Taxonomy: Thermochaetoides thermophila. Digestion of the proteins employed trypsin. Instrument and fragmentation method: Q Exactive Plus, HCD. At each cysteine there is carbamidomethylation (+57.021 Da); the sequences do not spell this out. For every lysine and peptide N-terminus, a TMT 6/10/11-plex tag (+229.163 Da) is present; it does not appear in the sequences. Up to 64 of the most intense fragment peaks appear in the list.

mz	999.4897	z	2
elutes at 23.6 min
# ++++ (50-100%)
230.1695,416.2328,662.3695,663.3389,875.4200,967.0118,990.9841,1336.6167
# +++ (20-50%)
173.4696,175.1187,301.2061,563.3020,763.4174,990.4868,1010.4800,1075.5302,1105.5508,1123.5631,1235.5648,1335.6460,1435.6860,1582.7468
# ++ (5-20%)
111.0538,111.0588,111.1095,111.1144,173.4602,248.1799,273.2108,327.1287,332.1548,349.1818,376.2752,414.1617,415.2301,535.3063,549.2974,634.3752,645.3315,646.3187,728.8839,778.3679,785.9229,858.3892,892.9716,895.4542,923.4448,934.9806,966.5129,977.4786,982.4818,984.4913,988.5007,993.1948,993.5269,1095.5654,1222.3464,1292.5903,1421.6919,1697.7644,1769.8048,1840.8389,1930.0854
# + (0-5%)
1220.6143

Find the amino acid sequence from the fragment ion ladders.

Neutral precursor mass: 1996.965 Da, from m/z 999.4897 at charge 2+.

The y series goes from the C-terminus, and its starting value is water plus a proton (19.018):
y1 175.1187: +156.1009 = R
y3 349.1818: +174.0631 = perhaps S + S
y5 549.2974: +200.1156 = tentatively L/I + S, or T + V, order unknown
y6 663.3389: +114.0415 = N
y7 778.3679: +115.0290 = D
y8 875.4200: +97.0521 = P
y9 988.5007: +113.0807 = L/I
y10 1075.5302: +87.0295 = S
y11 1235.5648: +160.0346 = C(+57.02)
y12 1336.6167: +101.0519 = T
y13 1435.6860: +99.0693 = V
y14 1582.7468: +147.0608 = F
y15 1697.7644: +115.0176 = D
Interval from the last y ion to the full peptide (MH+): 300.21 = A with the terminal +229.16

Series: b; read from: N-terminus; start: a proton (1.007):
b1 301.2061: +300.1988 = A with the terminal +229.16
b2 416.2328: +115.0267 = D
b3 563.3020: +147.0692 = F
b4 662.3695: +99.0675 = V
b5 763.4174: +101.0479 = T
b6 923.4448: +160.0274 = C(+57.02)
b7 1010.4800: +87.0352 = S
b8 1123.5631: +113.0831 = L/I
b9 1220.6143: +97.0512 = P
b10 1335.6460: +115.0317 = D

Sequence with mass gaps: ADFVTCSLPDN<gap 200.1156><gap 174.0631>R. Mass does not tell L from I, so L stands for either.

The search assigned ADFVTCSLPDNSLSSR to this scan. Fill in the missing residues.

- SL: calculated 200.116, observed 200.1156
- SS: calculated 174.064, observed 174.0631
Peptide mass: 1996.973 Da (calculated).

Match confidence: 99%
Assigned peaks: y1 (175.12), whole tag (230.17), a1 (273.21), b1 (301.21), int(PDN) (327.13), y3-17 (332.15), y3 (349.18), int(PDNS) (414.16), b2 (416.23), a3 (535.31), y5 (549.30), b3 (563.30), a4 (634.38), y6-18 (645.33), y6-17 (646.32), b4 (662.37), y6 (663.34), b5 (763.42), y7 (778.37), y8-17 (858.39), y8 (875.42), a6 (895.45), b6 (923.44), a7 (982.48), y9 (988.50), parent-18^2 (990.49), parent-17^2 (990.98), b7 (1010.48), y10 (1075.53), a8 (1095.57), b8-18 (1105.55), b8 (1123.56), b9 (1220.61), y11 (1235.56), b10 (1335.65), y12 (1336.62), y13 (1435.69), y14 (1582.75), y15 (1697.76)